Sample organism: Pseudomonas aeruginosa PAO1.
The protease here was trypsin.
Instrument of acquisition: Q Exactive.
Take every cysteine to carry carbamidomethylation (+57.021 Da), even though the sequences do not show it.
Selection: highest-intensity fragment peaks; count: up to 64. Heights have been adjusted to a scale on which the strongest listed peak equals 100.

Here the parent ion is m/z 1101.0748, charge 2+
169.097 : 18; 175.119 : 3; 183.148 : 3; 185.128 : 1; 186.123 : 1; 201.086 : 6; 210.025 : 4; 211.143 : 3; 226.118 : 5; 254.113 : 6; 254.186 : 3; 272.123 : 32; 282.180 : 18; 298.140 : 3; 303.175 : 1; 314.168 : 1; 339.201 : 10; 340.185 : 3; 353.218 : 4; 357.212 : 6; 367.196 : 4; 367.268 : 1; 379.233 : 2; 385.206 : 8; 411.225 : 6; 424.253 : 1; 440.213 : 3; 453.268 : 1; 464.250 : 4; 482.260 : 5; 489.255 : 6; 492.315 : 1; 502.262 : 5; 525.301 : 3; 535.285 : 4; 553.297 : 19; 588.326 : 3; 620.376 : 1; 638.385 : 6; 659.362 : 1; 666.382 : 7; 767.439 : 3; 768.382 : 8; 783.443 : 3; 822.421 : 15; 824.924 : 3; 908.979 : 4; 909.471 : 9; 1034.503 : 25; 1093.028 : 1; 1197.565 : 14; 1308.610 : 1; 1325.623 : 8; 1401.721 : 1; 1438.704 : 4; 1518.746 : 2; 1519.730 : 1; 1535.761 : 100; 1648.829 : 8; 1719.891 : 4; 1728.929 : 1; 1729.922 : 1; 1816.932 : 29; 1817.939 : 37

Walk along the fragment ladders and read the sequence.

The precursor ion (m/z 1101.0748, charge 2+) has a neutral mass of 2200.135 Da.

y series, read from the C-terminus, beginning at water plus a proton (19.018):
y1 175.119: +156.101 = R
y2 303.175: +128.056 = Q
y3 489.255: +186.080 = W
y4 588.326: +99.071 = V
y5 659.362: +71.036 = A
y6 822.421: +163.059 = Y
y8 1034.503: +212.082 = possibly D + P (order not shown)
y9 1197.565: +163.062 = Y
y10 1325.623: +128.058 = Q
y11 1438.704: +113.081 = L/I
y12 1535.761: +97.057 = P
y13 1648.829: +113.068 = L/I
y15 1816.932: +168.103 = possibly A + P (order not shown)
Spacing between the final y ion and MH+: 384.21 = a gap (residues unknown)

b ladder, starting at 1.007 for a proton, read from the N-terminus:
b2 201.086: +200.079 = possibly A + E (order not shown)
b3 272.123: +71.037 = A
b4 385.206: +113.083 = L/I
b5 482.260: +97.054 = P
b6 553.297: +71.037 = A
b7 666.382: +113.085 = L/I

Combined: [200.079 Da]ALPALPLQY[212.082 Da]YAVWQR. These steps give only the mass of each gap. L is written for L/I.

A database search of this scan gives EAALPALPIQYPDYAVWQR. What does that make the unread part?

200.079 = EA (calculated 200.080)
212.082 = PD (calculated 212.080)
Its calculated mass is 2200.132 Da, and the precursor gives 2200.135.

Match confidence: 0.99
Fragment assignments: 1535.761 -> y12 | 1817.939 -> y15 13C | 272.123 -> b3 | 1816.932 -> y15 | 1034.503 -> y8 | 553.297 -> b6 | 282.180 -> int(ALP) | 169.097 -> int(PA) | 822.421 -> y6 | 1197.565 -> y9 | 339.201 -> int(PIQ) | 768.382 -> y12(2+) | 1325.623 -> y10 | 385.206 -> b4 | 1648.829 -> y13 | 666.382 -> b7 | 201.086 -> b2 | 254.113 -> b3-H2O | 638.385 -> a7 | 357.212 -> a4 | 489.255 -> y3 | 502.262 -> int(PIQY) | 482.260 -> b5 | 908.979 -> y15(2+) | 1438.704 -> y11 | 464.250 -> b5-H2O | 535.285 -> b6-H2O | 353.218 -> int(AALP) | 1719.891 -> y14 | 367.196 -> b4-H2O | 525.301 -> a6 | 175.119 -> y1 | 588.326 -> y4 | 824.924 -> y13(2+) | 183.148 -> int(LP-CO) | 211.143 -> int(LP) | 1518.746 -> y12-NH3 | 379.233 -> int(PALP) | 659.362 -> y5 | 620.376 -> int(PALPIQ) | 1308.610 -> y10-NH3 | 303.175 -> y2 | 492.315 -> int(PALPI) | 185.128 -> int(AL)